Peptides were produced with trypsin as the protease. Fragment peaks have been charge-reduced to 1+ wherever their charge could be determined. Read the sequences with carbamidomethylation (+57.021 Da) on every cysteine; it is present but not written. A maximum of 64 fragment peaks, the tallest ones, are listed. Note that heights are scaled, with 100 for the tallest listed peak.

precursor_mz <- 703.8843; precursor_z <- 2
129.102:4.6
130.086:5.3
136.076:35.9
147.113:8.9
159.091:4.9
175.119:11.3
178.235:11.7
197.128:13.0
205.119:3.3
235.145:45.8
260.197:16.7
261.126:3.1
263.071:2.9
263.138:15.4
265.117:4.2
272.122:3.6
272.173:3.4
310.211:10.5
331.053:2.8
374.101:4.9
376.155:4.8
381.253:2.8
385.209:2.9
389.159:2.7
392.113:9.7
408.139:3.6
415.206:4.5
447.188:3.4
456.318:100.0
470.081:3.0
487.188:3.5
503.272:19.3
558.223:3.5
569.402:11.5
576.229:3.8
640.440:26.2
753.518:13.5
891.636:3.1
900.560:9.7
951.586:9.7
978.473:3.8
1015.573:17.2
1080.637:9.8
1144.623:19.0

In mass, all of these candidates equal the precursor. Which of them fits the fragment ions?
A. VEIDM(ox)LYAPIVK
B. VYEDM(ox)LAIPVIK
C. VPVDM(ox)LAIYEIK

B, which is VYEDM(ox)LAIPVIK.

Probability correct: 0.99
Fragment annotation:
mz,ion
129.102,y1-H2O
130.086,y1-NH3
136.076,imm. Y
147.113,y1
197.128,int. PV
235.145,a2
260.197,y2
261.126,int. M(ox)L
263.071,int. DM(ox)
263.138,b2
310.211,int. IPV
374.101,int. EDM(ox)-H2O
376.155,int. DM(ox)L
392.113,int. EDM(ox)
408.139,int. YED
447.188,int. DM(ox)LA
456.318,y4
569.402,y5
640.440,y6
753.518,y7
900.560,y8
951.586,y9-CH4SO
1144.623,y10